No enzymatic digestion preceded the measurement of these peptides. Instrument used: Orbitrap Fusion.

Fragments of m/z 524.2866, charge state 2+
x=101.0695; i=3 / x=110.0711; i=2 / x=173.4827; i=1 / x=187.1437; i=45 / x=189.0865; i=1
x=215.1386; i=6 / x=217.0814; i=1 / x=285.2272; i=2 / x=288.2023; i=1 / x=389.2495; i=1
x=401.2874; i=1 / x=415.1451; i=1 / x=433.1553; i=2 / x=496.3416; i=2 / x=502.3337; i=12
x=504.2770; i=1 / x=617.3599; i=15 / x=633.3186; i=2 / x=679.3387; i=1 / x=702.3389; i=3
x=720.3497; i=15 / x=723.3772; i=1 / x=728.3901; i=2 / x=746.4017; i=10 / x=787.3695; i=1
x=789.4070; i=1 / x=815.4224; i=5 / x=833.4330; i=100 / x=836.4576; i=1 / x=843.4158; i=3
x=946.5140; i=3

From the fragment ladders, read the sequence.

Precursor record: m/z 524.2866 | charge 2+ | neutral mass 1046.559 Da.

Series: y; read from: C-terminus; start: water plus a proton (19.018):
y2 288.2023: +269.1845 = a gap that could be L/I + R
y3 401.2874: +113.0851 = L/I
y4 502.3337: +101.0463 = T
y5 617.3599: +115.0262 = D
y6 746.4017: +129.0418 = E
y7 833.4330: +87.0313 = S
y8 946.5140: +113.0810 = L/I
Final y -> MH+: 101.05 = T

Together the steps give TLSEDTL<gap 269.1845>, with each open stretch written as its mass. I and L are not distinguished.

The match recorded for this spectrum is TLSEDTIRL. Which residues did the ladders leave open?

Gap 269.1845 -> RL (269.185)
The peptide's calculated mass is 1046.561 Da.

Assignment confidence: 0.99
Labelled peaks: 187.1437 a2 | 189.0865 SE-CO internal | 215.1386 b2 | 217.0814 SE internal | 288.2023 y2 | 401.2874 y3 | 433.1553 SEDT internal | 502.3337 y4 | 617.3599 y5 | 728.3901 y6-H2O | 746.4017 y6 | 815.4224 y7-H2O | 833.4330 y7 | 946.5140 y8